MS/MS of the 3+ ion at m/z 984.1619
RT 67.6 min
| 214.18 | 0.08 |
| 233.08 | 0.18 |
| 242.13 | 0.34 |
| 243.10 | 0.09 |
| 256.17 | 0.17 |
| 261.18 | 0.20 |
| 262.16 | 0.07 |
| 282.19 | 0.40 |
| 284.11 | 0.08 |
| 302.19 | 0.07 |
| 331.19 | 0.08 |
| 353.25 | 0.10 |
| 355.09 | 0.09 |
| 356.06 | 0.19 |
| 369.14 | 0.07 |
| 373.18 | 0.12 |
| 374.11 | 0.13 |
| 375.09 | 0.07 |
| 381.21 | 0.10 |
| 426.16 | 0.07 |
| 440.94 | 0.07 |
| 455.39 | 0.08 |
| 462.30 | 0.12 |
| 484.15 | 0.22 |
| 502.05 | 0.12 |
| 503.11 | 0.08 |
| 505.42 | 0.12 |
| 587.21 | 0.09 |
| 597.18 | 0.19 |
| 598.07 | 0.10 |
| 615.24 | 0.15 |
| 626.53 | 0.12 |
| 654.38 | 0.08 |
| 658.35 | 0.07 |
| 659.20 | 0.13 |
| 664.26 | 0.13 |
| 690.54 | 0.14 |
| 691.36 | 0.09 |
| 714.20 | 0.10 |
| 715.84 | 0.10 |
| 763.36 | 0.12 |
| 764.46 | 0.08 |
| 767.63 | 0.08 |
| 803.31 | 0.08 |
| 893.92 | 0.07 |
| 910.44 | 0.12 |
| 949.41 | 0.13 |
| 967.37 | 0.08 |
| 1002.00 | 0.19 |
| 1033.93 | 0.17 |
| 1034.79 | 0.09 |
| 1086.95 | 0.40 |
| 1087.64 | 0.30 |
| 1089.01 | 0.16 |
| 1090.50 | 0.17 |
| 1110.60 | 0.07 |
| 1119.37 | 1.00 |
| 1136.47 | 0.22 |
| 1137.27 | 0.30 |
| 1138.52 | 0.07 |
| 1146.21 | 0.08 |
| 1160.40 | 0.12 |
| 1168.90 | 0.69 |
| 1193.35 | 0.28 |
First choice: EMLQLVGLSEELLDRSPFELSGGQM(ox)R - good
Modifications: oxidation on M25
Formula: C126H208N34O43S2
Monoisotopic mass: 2949.4576 Da
Error: +2.1 ppm
Cleavages seen: 8 of 25
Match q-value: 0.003
Source protein: Energy-coupling factor transporter ATP-binding protein EcfA2 (ecfAB, P70970)
Residues: 114-139
Species: Bacillus subtilis
Precursor neutral mass: 2949.464 Da
Order taken from the database: E1-M2, S9-S16, P17-R26
Ion assignments: 1137.27 = y10; 1033.93 = y18²⁺; 1090.50 = y19²⁺ +L; 1119.37 = y20²⁺ +G; 1168.90 = y21²⁺ +V; 261.18 = b2 +EM; 374.11 = b3 +L; 502.05 = b4 +Q; 615.24 = b5 +L; 714.20 = b6 +V; 356.06 = b3-H2O; 484.15 = b4-H2O; 597.18 = b5-H2O; 233.08 = a2

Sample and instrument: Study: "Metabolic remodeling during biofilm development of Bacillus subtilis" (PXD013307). Organism(s): Bacillus subtilis subsp. subtilis NCIB 3610 = ATCC 6051 = DSM 10. Sample conditions: strain: NCIB 3610; material: pellicle biofilm cells; time: 28 h. Proteolysis was carried out with trypsin. The data were collected using HCD fragmentation. Fragment masses are of low resolution, good to about 0.5 m/z.